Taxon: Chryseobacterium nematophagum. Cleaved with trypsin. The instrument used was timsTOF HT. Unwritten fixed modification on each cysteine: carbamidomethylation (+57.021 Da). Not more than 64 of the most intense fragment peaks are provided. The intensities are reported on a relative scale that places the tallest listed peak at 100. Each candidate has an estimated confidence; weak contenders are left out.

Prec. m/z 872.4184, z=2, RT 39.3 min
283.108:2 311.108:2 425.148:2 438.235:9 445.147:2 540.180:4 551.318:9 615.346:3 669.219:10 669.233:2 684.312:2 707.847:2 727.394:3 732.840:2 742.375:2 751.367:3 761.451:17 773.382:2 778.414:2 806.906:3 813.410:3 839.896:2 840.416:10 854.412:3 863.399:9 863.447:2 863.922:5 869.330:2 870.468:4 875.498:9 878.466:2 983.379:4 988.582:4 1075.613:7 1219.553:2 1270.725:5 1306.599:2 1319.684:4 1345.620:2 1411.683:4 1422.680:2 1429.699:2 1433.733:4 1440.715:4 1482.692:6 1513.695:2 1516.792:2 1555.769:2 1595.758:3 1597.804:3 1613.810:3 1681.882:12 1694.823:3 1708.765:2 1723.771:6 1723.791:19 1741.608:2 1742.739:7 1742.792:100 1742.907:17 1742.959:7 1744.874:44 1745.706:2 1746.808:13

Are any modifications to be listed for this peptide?
Yep: oxidation on M1.

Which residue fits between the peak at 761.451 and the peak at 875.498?
The difference is 114.047, which corresponds to asparagine (N), residue mass 114.043.

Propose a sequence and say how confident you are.
#1 M(ox)YNDESLNPILYQK: near certain, 99%

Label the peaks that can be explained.
y6+ = 761.45, b5+ = 669.22, parent-CH4SO++ = 840.42, y3+ = 438.24, y7+ = 875.50, y4+ = 551.32, y9+ = 1075.61, y11+ = 1319.68, y8+ = 988.58, y12+ = 1433.73, b4+ = 540.18, b8+ = 983.38, int. PILYQ = 615.35, a2+ = 283.11, b2+ = 311.11, b7+ = 869.33, b11+ = 1306.60, b3+ = 425.15

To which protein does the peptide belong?
DUF4254 domain-containing protein (D1631_00950, A0A3M7TEH5), residues 187 to 200.

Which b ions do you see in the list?
b2, b3, b4, b5, b7, b8 and b11.